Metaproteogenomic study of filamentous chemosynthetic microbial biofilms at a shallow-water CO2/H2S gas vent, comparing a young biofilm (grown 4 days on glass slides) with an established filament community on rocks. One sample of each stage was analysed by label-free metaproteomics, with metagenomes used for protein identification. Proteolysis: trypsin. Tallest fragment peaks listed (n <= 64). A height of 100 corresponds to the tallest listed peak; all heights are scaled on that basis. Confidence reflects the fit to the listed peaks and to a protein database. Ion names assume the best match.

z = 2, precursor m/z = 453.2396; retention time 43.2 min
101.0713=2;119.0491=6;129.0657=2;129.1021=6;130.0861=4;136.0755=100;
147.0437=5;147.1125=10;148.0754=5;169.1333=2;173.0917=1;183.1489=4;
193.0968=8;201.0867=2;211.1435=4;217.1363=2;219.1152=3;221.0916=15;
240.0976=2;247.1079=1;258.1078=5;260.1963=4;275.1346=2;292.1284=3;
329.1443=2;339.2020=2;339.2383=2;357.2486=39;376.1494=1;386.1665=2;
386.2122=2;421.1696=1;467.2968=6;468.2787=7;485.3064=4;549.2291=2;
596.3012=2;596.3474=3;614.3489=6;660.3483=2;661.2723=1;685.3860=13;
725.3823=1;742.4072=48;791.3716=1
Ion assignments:
  147.11 y1
  260.20 y2
  357.25 y3
  485.31 y4
  614.35 y5
  685.39 y6
  742.41 y7
  221.09 b2
  292.13 b3
  421.17 b4
  549.23 b5
  129.10 y1-H2O
  130.09 y1-NH3
  339.24 y3-H2O
  467.30 y4-H2O
  468.28 y4-NH3
  725.38 y7-NH3
  193.10 a2
  129.07 internal GA
  173.09 internal AE-CO
  183.15 internal PL-CO
  201.09 internal AE
  211.14 internal PL
  240.10 internal EQ-H2O
  258.11 internal EQ
  329.14 internal AEQ
  339.20 internal QPL
  386.17 internal GAEQ
  101.07 immonium Q
  136.08 immonium Y
Likeliest peptide: YGAEQPLK (99%)
Modifications: none; Specificity: one end was not made by the enzyme; Order not fixed by the main ion series: none